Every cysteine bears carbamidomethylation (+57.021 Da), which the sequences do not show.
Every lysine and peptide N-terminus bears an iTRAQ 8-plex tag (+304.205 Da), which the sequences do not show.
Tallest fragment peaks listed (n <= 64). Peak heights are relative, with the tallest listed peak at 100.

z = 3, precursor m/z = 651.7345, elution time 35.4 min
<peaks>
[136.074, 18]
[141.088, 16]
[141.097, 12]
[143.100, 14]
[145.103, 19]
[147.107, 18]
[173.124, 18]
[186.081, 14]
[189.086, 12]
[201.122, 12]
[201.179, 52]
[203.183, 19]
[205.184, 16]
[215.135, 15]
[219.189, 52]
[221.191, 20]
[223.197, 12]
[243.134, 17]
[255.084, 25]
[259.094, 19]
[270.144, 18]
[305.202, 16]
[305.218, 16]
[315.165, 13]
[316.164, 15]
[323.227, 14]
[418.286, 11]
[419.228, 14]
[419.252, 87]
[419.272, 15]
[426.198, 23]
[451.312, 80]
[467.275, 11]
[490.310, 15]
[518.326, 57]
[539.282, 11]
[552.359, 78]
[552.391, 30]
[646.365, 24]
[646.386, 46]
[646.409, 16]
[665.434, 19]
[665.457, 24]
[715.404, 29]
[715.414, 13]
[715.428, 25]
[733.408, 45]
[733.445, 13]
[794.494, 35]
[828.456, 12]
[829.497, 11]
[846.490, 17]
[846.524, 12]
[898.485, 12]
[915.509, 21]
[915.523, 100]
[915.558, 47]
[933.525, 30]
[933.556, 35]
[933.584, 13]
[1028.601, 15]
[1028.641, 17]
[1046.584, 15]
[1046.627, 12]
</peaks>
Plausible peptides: {"NVQSLSILEITK": "99%"}
Mods: only the fixed ones; Chemical formula: C73[13C]14H153N21[15N]2O26; Calculated monoisotopic mass: 1952.1768 Da; Precursor error: +2.5 ppm; Intensity explained: 45%; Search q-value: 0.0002; Measured neutral mass: 1952.182 Da
Ions assigned: 201.122 [internal SL], 215.135 [internal IT], 243.134 [internal LE], 315.165 [internal VQS], 419.252 [b1], 451.312 [y1], 518.326 [b2], 552.359 [y2], 646.386 [b3], 665.457 [y3], 715.404 [b4-H2O], 733.408 [b4], 794.494 [y4], 846.490 [b5], 915.523 [b6-H2O], 933.525 [b6], 1028.601 [b7-H2O], 1046.627 [b7]

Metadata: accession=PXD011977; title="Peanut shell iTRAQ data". The sample derives from Arachis hypogaea. Sample conditions: run type: fraction series; material: shell; extract: high-pH reversed-phase peptide fraction; itraq channels: mixed treatment conditions. Protein cleavage by trypsin. Instrument used: TripleTOF 5600.